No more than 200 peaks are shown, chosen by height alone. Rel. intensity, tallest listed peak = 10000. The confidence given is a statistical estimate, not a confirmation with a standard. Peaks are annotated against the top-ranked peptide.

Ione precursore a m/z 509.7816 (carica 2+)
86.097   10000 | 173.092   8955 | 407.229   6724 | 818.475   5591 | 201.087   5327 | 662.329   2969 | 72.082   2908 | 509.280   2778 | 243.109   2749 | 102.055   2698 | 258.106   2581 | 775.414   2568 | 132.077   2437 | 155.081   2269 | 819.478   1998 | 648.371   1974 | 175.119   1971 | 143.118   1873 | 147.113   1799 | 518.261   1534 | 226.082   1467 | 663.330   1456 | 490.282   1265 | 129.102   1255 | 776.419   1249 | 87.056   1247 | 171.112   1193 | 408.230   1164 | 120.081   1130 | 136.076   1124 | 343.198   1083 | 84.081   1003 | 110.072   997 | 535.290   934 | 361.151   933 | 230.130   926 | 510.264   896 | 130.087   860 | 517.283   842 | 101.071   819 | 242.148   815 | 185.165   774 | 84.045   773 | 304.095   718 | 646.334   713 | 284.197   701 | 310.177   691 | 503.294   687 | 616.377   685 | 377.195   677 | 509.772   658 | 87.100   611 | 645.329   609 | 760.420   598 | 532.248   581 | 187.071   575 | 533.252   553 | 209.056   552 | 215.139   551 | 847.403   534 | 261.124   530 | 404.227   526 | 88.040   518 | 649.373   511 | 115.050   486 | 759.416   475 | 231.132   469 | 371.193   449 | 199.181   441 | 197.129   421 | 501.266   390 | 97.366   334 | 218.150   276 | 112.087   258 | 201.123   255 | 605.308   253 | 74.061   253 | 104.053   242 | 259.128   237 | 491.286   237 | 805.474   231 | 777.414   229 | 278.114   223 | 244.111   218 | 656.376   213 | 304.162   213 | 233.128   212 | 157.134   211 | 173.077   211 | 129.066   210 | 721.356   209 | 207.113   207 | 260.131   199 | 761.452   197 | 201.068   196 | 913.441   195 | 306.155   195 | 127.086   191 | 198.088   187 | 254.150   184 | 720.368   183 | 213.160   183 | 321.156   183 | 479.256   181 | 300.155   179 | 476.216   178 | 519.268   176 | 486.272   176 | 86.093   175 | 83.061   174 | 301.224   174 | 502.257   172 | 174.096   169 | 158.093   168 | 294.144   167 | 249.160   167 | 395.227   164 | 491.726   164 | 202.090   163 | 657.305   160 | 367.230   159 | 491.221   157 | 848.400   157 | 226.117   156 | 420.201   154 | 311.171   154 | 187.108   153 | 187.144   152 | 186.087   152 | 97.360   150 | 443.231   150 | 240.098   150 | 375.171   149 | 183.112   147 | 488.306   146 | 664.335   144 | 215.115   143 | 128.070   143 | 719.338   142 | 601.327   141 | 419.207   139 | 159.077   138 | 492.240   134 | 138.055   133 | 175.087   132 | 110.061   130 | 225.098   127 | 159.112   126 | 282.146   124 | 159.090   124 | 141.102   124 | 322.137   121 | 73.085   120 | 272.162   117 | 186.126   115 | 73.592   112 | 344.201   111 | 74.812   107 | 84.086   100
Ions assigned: 86.097 L/I immonium; 173.092 a2; 407.229 y3; 818.475 y7; 201.087 b2; 102.055 E immonium; 258.106 b3; 819.478 y7 iso1; 648.371 y5; 143.118 int. GL-28; 147.113 y1; 518.261 y4-17; 129.102 y1-18; 171.112 int. GL; 408.230 y3 iso1; 136.076 Y immonium; 343.198 a4; 84.081 K-17 immonium; 535.290 y4; 130.087 y1-17; 101.071 Q immonium; 242.148 int. IQ; 84.045 E-18 immonium; 284.197 int. GLI; 310.177 y2; 87.100 L/I immonium iso1; 187.071 int. EG; 261.124 int. PY; 649.373 y5 iso1; 371.193 b4; 501.266 p-17^2; 233.128 int. PY-28; 761.452 y6; 300.155 int. EGL; 519.268 y4-17 iso1; 174.096 a2 iso1; 202.090 b2 iso1; 226.117 int. QP; 240.098 b3-18; 159.077 int. EG-28; 282.146 int. EGL-18; 344.201 a4 iso1
Match: AEGLIQPYK 99%
PTMs: none | Molecular formula: C47H75N11O14 | Cleavages seen: 7 of 8 | Organism: Paracoccus denitrificans | Precursor neutral mass: 1017.549 Da

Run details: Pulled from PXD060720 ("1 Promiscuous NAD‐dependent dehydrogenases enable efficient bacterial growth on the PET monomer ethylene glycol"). This one is from Paracoccus denitrificans SD1. Experimental condition: material: cells. Protein digestion was performed with trypsin. Instrument: Orbitrap Exploris 480, HCD.